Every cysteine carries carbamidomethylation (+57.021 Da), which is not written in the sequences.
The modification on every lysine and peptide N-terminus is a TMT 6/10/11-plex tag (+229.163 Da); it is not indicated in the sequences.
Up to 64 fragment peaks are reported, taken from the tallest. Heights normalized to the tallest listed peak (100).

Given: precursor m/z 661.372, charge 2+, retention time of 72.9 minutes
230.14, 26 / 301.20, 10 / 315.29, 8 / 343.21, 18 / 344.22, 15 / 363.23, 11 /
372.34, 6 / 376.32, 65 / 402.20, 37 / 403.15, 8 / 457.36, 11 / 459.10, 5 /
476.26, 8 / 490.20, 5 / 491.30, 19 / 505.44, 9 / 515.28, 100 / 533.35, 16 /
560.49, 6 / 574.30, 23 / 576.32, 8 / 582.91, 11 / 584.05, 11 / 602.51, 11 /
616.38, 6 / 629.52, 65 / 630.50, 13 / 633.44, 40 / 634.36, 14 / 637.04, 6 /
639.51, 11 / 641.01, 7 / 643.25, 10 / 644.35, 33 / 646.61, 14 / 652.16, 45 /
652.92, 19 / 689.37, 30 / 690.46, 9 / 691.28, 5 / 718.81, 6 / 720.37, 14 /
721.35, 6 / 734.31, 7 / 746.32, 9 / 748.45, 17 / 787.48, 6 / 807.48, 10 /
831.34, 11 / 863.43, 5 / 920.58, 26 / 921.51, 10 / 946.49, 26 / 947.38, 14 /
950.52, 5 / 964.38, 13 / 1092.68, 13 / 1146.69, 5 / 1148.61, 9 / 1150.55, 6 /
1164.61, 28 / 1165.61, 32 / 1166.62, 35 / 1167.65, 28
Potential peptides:
1. AASDDGSLK (very high)
Modifications: only the fixed ones
Chemical formula: C50[13C]8H98N12[15N]2O20
Theoretical neutral mass: 1320.7291 Da
Matched intensity: 30%
Cleavages seen: 7 of 8
Source protein: Unconventional myosin-XVIIIa (MYO18A, Q92614)
Protein's organism: Homo sapiens
Precursor neutral mass: 1320.729 Da
Assignments:
ion	m/z
y1	376.32
precursor-H2O++	652.16
y4	633.44
b5	689.37
b8	946.49
b4	574.30
y5	748.45
b8 13C	947.38
y4 13C	634.36
b1	301.20
b5 13C	690.46
b6	746.32
y3	576.32
y4-NH3	616.38
b2	372.34
y7	950.52
y6	863.43

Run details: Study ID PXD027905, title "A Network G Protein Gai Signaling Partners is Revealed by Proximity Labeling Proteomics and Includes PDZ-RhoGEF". In terms of species, the sample is from Homo sapiens. Peptides were generated by digestion with trypsin. Fragmentation: CID; instrument: Orbitrap Fusion. Expect fragment mass errors of up to 0.5 m/z.